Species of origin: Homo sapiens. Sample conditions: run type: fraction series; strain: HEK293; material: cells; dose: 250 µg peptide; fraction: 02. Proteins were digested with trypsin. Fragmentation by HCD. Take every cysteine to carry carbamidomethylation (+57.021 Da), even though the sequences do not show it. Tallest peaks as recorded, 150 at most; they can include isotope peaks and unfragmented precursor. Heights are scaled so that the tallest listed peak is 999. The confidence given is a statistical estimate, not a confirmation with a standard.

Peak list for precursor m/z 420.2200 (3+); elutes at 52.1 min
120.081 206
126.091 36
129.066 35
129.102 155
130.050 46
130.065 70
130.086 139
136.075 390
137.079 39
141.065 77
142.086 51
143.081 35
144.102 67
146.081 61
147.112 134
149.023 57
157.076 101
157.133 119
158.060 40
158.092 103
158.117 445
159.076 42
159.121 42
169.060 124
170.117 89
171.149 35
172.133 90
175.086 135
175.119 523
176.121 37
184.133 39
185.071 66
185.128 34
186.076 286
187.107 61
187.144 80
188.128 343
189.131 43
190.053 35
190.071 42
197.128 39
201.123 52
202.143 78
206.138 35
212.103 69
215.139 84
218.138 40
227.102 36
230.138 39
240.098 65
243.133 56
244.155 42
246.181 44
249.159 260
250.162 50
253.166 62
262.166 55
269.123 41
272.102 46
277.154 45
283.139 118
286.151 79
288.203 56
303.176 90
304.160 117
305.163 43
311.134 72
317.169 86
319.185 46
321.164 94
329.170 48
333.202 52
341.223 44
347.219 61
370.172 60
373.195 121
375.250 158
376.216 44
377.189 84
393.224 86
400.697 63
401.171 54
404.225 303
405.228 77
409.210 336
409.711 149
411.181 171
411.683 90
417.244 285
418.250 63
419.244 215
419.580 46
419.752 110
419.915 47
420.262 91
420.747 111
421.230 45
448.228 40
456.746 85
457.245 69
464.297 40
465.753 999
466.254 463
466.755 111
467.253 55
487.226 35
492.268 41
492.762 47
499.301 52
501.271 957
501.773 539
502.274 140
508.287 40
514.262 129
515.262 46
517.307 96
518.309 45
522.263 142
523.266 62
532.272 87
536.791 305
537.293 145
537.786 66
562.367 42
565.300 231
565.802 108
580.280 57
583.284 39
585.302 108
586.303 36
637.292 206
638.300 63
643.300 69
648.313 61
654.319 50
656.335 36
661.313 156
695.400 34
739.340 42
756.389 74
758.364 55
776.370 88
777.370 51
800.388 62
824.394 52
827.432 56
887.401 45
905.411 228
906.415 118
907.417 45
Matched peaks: y1 +R at 175.119; y2 +E at 304.160; y3 +L at 417.244; y4 +D at 532.272; y5 +E at 661.313; y6++ +R at 409.210; y7++ +L at 465.753; y8++ +A at 501.271; y9++ +A at 536.791; y10++ +G at 565.300; y1-NH3 at 158.092; y2-H2O at 286.151; y4-H2O at 514.262; y5-H2O at 643.300; y6-NH3 at 800.388; y6-NH3++ at 400.697; y7-H2O++ at 456.746; y8-H2O++ at 492.268; y8-NH3++ at 492.762; b2-H2O at 169.060; b3-H2O at 240.098; b4-H2O at 311.134; b8-H2O at 824.394; a2 at 159.076; y1 isotope at 176.121; y2 isotope at 305.163; y6++ isotope at 409.711; y3 isotope at 418.250; y7-H2O++ isotope at 457.245; y7++ isotope at 466.254; y7++ 2nd isotope at 466.755; y7++ 3rd isotope at 467.253; y8++ isotope at 501.773; y8++ 2nd isotope at 502.274; y4-H2O isotope at 515.262; y9++ isotope at 537.293; y10++ isotope at 565.802
Ranked matches: {"EGAALREDLER": "90%"}
Molecular formula: C51H87N17O20
Mass error: +5.4 ppm
Matched intensity: 42%
Protein match: FYVE and coiled-coil domain-containing protein 1 (FYCO1, Q9BQS8)
Location: 1080-1090
Taxon: Homo sapiens
Measured neutral mass: 1257.638 Da
Order taken from the database: none